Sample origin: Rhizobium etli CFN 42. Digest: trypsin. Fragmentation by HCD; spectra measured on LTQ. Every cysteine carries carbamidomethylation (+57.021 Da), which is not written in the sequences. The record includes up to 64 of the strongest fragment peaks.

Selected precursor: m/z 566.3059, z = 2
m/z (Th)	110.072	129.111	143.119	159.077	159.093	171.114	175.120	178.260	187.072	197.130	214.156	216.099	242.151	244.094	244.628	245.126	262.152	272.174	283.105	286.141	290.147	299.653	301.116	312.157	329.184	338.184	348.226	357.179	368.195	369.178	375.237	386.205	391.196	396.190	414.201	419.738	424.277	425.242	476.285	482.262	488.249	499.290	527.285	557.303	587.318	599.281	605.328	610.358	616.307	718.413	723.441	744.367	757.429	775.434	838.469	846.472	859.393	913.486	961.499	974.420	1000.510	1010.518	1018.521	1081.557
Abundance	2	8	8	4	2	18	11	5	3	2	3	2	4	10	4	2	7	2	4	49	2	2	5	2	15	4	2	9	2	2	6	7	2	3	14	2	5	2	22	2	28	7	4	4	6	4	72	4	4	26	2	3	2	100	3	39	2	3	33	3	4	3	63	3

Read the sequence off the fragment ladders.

The precursor m/z of 566.3059 at charge 2+ translates to a neutral mass of 1130.597 Da.

The y series is read from the C-terminus and starts from water plus a proton (19.018):
y1 175.120: +156.102 = R
y2 262.152: +87.032 = S
y3 375.237: +113.085 = L/I
y4 476.285: +101.048 = T
y5 605.328: +129.043 = E
y6 718.413: +113.085 = L/I
y7 775.434: +57.021 = G
y8 846.472: +71.038 = A
y9 961.499: +115.027 = D
y10 1018.521: +57.022 = G
Subtracting the last y ion from MH+: 113.08 = L/I

b series, read from the N-terminus, beginning at a proton (1.007):
b2 171.114: +170.107 = possibly A + V, or G + L/I
b3 286.141: +115.027 = D
b4 357.179: +71.038 = A
b5 414.201: +57.022 = G
b6 527.285: +113.084 = L/I

For the matched peptide, LGDAGIETLSR, the calculated mass is 1130.593 Da. Caveat: nothing in these steps tells L from I.

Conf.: confident, 99%
Peaks accounted for: 775.43: y7, 605.33: y5, 1018.52: y10, 286.14: b3, 846.47: y8, 961.50: y9, 718.41: y6, 476.29: y4, 171.11: b2, 329.18: a4, 414.20: b5, 175.12: y1, 244.09: int(GDA), 357.18: b4, 143.12: a2, 386.21: a5, 499.29: a6, 262.15: y2, 375.24: y3, 587.32: y5-H2O, 301.12: int(GDAG), 527.29: b6, 242.15: int(AGI), 1000.51: y10-H2O, 557.30: p-H2O++, 159.08: int(DA-CO), 187.07: int(DA), 396.19: b5-H2O, 245.13: y2-NH3, 757.43: y7-H2O